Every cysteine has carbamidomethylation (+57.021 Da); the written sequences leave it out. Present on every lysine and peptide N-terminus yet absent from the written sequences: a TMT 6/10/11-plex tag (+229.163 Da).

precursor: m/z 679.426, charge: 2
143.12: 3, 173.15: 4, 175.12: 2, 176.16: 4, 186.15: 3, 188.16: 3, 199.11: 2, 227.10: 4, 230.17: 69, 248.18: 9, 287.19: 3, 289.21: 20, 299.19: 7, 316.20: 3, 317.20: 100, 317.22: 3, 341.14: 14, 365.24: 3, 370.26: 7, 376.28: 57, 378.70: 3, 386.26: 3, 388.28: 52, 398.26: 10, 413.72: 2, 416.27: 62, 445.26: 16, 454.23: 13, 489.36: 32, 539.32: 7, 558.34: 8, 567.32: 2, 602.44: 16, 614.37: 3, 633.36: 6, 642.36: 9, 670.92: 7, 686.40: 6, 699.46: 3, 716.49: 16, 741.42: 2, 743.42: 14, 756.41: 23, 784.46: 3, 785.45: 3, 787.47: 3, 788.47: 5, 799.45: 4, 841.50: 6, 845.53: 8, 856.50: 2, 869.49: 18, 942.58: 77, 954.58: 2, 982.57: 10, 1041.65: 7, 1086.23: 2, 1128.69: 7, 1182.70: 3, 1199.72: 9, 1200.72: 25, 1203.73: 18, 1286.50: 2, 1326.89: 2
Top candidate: SVPENLLK [very strong, 99%]
Modified residues: only the fixed ones | Chemical formula: C56[13C]8H110N12[15N]2O17 | Calculated mass: 1356.8382 Da | Matched intensity: 75% | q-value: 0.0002 | Taxon: Homo sapiens | Residues whose order the peaks leave open: none
Fragment assignments: 199.11 (internal PE-28); 227.10 (internal PE); 230.17 (cleaved tag); 289.21 (a1); 317.20 (b1); 341.14 (internal PEN); 376.28 (y1); 388.28 (a2); 398.26 (b2-18); 416.27 (b2); 454.23 (internal PENL); 489.36 (y2); 567.32 (internal PENLL); 602.44 (y3); 614.37 (a4); 642.36 (b4); 670.92 (parent-17^2+); 699.46 (y4-17); 716.49 (y4); 756.41 (b5); 841.50 (a6); 845.53 (y5); 869.49 (b6); 942.58 (y6); 954.58 (a7); 982.57 (b7); 1041.65 (y7)

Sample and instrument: Organism: Homo sapiens. Sample details: material: lung tissue; clinical group: never-smoker lung adenocarcinoma without EGFR or ALK alteration; extract: tryptic peptides, high-pH reversed-phase fraction, global proteome; fraction: 4. Digestion enzyme: trypsin. Fragmentation was carried out by HCD, with Q Exactive as the instrument.